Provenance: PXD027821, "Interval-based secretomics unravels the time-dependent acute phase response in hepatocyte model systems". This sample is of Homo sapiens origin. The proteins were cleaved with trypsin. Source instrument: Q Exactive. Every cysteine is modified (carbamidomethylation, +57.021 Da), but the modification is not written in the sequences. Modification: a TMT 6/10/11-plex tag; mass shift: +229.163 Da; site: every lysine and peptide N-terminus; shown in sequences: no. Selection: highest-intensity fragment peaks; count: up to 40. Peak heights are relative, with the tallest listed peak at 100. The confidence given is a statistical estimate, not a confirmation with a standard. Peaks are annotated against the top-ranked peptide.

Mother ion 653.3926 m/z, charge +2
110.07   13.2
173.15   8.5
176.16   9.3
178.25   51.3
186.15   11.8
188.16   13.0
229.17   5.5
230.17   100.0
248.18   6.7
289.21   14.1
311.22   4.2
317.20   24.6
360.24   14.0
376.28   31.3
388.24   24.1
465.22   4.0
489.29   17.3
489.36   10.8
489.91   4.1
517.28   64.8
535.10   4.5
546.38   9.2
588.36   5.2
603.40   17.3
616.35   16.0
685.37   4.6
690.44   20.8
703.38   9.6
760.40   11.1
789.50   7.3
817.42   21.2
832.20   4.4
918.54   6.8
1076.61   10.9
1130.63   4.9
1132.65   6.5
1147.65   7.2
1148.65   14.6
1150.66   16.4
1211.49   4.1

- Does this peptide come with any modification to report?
  Nope.

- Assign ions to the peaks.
  376.28 -> y1 | 489.36 -> y2 | 546.38 -> y3 | 603.40 -> y4 | 690.44 -> y5 | 789.50 -> y6 | 918.54 -> y7 | 317.20 -> b1 | 388.24 -> b2 | 517.28 -> b3 | 616.35 -> b4 | 703.38 -> b5 | 760.40 -> b6 | 817.42 -> b7 | 685.37 -> b5-H2O | 289.21 -> a1 | 360.24 -> a2 | 489.29 -> a3 | 588.36 -> a4 | 230.17 -> whole tag

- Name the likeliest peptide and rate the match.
  SAEVSGGLK, very high, 99%

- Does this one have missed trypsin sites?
  No.

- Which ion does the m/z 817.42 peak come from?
  Assignment for m/z 817.42: b7, i.e. the first 7 residues (SAEVSGG), charge 1+.